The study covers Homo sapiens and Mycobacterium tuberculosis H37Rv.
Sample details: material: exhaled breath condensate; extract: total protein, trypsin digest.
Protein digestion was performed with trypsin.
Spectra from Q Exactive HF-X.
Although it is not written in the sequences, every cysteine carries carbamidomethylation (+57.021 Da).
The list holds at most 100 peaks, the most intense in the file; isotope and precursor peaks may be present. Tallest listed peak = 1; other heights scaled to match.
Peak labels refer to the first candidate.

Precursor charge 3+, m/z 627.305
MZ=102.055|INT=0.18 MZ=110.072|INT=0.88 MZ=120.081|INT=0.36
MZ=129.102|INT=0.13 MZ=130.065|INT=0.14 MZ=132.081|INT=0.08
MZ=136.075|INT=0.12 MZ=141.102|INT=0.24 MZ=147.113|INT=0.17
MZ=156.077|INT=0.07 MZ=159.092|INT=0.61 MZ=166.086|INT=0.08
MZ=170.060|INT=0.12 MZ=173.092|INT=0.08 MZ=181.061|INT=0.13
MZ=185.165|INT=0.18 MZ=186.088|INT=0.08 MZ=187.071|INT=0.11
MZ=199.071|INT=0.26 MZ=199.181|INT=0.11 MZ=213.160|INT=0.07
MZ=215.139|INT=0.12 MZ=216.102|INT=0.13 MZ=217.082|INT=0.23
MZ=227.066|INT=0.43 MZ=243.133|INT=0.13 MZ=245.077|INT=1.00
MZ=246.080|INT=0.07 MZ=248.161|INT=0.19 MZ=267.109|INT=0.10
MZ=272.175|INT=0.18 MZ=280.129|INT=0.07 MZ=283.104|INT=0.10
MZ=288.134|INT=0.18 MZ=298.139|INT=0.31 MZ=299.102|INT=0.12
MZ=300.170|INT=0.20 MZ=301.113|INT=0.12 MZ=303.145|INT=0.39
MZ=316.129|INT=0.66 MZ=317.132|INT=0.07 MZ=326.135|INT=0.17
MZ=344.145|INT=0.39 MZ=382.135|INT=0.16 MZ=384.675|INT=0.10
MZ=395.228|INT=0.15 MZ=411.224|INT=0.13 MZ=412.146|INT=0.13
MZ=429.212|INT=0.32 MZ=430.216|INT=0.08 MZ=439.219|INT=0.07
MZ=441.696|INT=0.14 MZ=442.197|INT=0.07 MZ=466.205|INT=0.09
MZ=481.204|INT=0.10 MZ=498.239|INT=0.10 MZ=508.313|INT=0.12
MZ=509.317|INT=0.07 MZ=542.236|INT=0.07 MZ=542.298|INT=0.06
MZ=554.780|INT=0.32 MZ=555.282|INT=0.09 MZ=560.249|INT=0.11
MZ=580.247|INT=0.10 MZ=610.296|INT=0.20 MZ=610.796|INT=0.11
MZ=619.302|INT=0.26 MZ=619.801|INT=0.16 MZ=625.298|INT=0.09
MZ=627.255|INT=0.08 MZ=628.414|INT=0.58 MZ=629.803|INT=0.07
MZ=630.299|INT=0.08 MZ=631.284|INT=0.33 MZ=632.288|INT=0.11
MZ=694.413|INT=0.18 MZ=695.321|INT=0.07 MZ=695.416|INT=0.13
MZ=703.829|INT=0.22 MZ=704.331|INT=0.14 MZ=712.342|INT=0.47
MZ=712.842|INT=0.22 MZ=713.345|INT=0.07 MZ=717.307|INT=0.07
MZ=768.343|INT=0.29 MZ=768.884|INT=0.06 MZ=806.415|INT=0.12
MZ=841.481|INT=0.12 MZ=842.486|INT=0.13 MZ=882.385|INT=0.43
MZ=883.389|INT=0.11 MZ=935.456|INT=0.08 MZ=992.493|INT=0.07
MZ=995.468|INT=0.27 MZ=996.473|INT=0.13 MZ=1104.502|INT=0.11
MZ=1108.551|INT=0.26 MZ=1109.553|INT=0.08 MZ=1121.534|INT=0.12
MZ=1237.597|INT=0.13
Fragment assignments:
166.09 y(1)
303.15 y(2)
560.25 y(4)
631.28 y(5)
768.34 y(6)
384.68 y(6)^2
882.39 y(7)
441.70 y(7)^2
995.47 y(8)
498.24 y(8)^2
1108.55 y(9)
554.78 y(9)^2
1237.60 y(10)
619.30 y(10)^2
712.34 y(11)^2
768.88 y(12)^2
245.08 b(2)
344.15 b(3)
542.24 y(4)-H2O
610.30 y(10)-H2O^2
703.83 y(11)-NH3^2
227.07 b(2)-H2O
326.14 b(3)-H2O
439.22 b(4)-H2O
625.30 b(5)-H2O
102.06 a(1)
217.08 a(2)
185.17 int VI-CO
213.16 int VI
215.14 int EL-CO
243.13 int EL
267.11 int EH
272.18 int IW-CO
288.13 int WE-CO
300.17 int IW
316.13 int WE
429.21 int IWE
466.21 int HAQE
542.30 int IWEL
110.07 imm. H
120.08 imm. F
159.09 imm. W
246.08 b(2) 13C
317.13 int WE 13C
430.22 int IWE 13C
442.20 y(7)^2 13C
555.28 y(9)^2 13C
610.80 y(10)-H2O^2 13C
619.80 y(10)^2 13C
632.29 y(5) 13C
704.33 y(11)-NH3^2 13C
712.84 y(11)^2 13C
713.35 y(11)^2 13C2
883.39 y(7) 13C
996.47 y(8) 13C
1109.55 y(9) 13C
Peptide call: EDVIWELLNHAQEHF, 0.99
Mods: none
Molecular formula: C86H122N22O26
Theoretical neutral mass: 1878.8901 Da
Bond coverage: 12 of 14
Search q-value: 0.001
Protein: Serotransferrin (TF, Q29443)
Location: 283-297
Neutral mass: 1878.893 Da
Cleavage: one end was not made by the enzyme
Residues the ladder does not order: E1-D2, Q12-E13